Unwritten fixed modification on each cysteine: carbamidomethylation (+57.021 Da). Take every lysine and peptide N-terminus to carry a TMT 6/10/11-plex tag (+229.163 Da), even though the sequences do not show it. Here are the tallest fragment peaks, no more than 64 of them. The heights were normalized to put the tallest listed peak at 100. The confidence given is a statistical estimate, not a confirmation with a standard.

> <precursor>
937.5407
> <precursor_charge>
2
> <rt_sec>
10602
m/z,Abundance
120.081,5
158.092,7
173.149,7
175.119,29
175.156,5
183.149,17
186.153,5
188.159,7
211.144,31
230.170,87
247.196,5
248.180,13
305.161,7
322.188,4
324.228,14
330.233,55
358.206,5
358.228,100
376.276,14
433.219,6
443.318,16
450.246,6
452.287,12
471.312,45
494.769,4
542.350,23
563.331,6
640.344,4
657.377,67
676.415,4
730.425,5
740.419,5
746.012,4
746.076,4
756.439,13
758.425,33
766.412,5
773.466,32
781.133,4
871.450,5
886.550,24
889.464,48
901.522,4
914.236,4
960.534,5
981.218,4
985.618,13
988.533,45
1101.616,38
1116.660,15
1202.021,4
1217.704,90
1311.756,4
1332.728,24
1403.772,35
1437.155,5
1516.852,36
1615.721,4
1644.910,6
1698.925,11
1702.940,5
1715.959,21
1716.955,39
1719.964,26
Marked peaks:
ion	m/z
imm(F)	120.081
y1-17	158.092
y1	175.119
internal LP-28	183.149
internal LP	211.144
whole tag	230.170
y2-17	305.161
y2	322.188
internal LPI	324.228
a1	330.233
b1	358.228
y3-17	433.219
a2	443.318
y3	450.246
internal PIIQ	452.287
b2	471.312
b3	542.350
y4	563.331
b4-17	640.344
b4	657.377
y5	676.415
a5	730.425
b5-18	740.419
y6-17	756.439
b5	758.425
y6	773.466
b6-18	871.450
y7	886.550
b6	889.464
a7	960.534
y8	985.618
b7	988.533
b8	1101.616
y9	1116.660
y10	1217.704
b10	1311.756
y11	1332.728
y12	1403.772
y13	1516.852
Proposed sequence: QLADTMVLPIIQFR
Est. probability: 0.99
PTMs: only the fixed ones
Formula: C83[13C]4H145N20[15N]O22S
Precursor mass error: -1.6 ppm
Cleavages seen: 13 of 13
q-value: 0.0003
Organism: Homo sapiens
Observed mass: 1873.067 Da
Residues the ladder does not order: none

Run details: The biological source of the sample is Homo sapiens. Experimental condition: material: lung tissue; clinical group: never-smoker lung adenocarcinoma without EGFR or ALK alteration; extract: tryptic peptides, high-pH reversed-phase fraction, global proteome; fraction: 22. Proteolytic enzyme: trypsin. Run on Q Exactive, fragmented with HCD.